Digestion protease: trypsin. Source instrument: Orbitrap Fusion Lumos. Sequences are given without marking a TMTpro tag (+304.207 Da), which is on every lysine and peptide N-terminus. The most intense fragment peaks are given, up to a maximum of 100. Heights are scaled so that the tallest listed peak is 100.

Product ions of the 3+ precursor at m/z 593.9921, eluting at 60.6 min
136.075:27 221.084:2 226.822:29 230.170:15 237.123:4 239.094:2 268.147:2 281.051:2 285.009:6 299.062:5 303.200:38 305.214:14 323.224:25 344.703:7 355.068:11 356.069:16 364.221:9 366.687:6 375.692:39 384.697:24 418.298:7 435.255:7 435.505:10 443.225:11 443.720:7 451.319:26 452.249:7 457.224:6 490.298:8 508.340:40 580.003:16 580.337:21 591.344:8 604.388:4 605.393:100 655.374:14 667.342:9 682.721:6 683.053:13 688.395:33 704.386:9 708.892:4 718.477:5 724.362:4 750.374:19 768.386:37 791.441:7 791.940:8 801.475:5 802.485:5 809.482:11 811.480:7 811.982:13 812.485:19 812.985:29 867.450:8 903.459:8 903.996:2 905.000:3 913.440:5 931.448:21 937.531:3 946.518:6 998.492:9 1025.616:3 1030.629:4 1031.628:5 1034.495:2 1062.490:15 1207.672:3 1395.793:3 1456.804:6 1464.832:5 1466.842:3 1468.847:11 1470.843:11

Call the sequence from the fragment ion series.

The precursor appears at m/z 593.9921 with charge 3+; its neutral mass is 1778.954 Da.

The y series goes from the C-terminus, and its starting value is water plus a proton (19.018):
y1 451.319: +432.301 = K(+304.21)
y2 508.340: +57.021 = G
y3 605.393: +97.053 = P
y4 718.477: +113.084 = L/I
Difference between MH+ and the last y ion: 1061.48 = an open gap

Here is the b series, read from the N-terminus and starting from a proton (1.007):
b1 452.249: +451.242 = M(+15.99) with the terminal +304.21
b3 667.342: +215.093 = perhaps N + T, or Q + S (order unknown)
b4 768.386: +101.044 = T
b5 931.448: +163.062 = Y
b6 1062.490: +131.042 = M

Result: M[Oxidation]<215.093>TYMLPGK, incomplete where a mass is shown. Read L as L or I.

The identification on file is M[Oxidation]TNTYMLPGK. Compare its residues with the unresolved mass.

Gap 215.093 -> TN (215.091)
Peptide mass: 1778.956 Da (calculated).

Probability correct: 0.99
Annotated peaks: immonium Y at 136.075, y3^2+ at 303.200, intact tag at 305.214, y1 at 451.319, b1 at 452.249, y2 at 508.340, y3 at 605.393, b3 at 667.342, b4-CH4SO at 704.386, y4 at 718.477, b4-H2O at 750.374, b4 at 768.386, b5-CH4SO at 867.450, a5 at 903.459, b5-H2O at 913.440, b5 at 931.448, b6-CH4SO at 998.492, a6 at 1034.495, b6 at 1062.490